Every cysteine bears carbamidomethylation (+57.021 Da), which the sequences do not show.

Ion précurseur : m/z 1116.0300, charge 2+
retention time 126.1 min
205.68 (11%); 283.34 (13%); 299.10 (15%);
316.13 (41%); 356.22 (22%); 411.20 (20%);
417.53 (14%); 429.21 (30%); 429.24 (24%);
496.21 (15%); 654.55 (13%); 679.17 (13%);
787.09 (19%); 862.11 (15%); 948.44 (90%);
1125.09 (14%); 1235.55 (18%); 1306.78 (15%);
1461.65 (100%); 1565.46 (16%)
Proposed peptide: EWLIEVPETADPNEDQFAK
Confidence in the match: fairly confident
Mods: none | Chemical formula: C100H147N23O35 | Error: +1.1 ppm | Share of listed intensity explained: 62% | Bond coverage: 5 of 18
Interpreted peaks: 316.13 -> b2, 356.22 -> LIE internal, 411.20 -> b3-H2O, 429.21 -> b3, 948.44 -> y8, 1235.55 -> y11, 1461.65 -> y13

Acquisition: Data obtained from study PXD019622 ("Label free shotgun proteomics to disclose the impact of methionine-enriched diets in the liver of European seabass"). Biological source: Dicentrarchus labrax. The sample: material: liver; time: 85 days of feeding. Digested with trypsin. Acquisition was done on Q Exactive.